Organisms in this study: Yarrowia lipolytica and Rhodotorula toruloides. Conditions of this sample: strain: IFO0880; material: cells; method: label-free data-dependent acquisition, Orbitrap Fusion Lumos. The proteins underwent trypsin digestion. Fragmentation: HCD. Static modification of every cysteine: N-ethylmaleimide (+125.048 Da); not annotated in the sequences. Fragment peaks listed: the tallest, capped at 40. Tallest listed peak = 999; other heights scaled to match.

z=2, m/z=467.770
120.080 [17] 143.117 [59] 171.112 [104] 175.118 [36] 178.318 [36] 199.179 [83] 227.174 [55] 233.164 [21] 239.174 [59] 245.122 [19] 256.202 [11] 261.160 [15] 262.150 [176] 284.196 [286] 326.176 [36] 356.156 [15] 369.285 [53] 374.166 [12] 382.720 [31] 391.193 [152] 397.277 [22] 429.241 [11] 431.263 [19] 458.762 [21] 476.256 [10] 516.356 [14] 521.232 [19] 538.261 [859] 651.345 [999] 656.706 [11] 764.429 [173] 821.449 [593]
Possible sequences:
#1 LGILFESR	99%
Calculated mass: 933.5284 Da
Explained intensity: 96%
Order not fixed by the main ion series: none
Assigned peaks:
120.080 → imm. F
143.117 → a2
171.112 → b2
175.118 → y1
199.179 → int(IL-CO)
227.174 → int(IL)
233.164 → int(LF-CO)
245.122 → y2-NH3
256.202 → a3
261.160 → int(LF)
262.150 → y2
284.196 → b3
326.176 → y5^2
369.285 → a4
374.166 → y3-NH3
382.720 → y6^2
391.193 → y3
397.277 → b4
431.263 → int(GILF)
458.762 → prec-H2O^2
521.232 → y4-NH3
538.261 → y4
651.345 → y5
764.429 → y6
821.449 → y7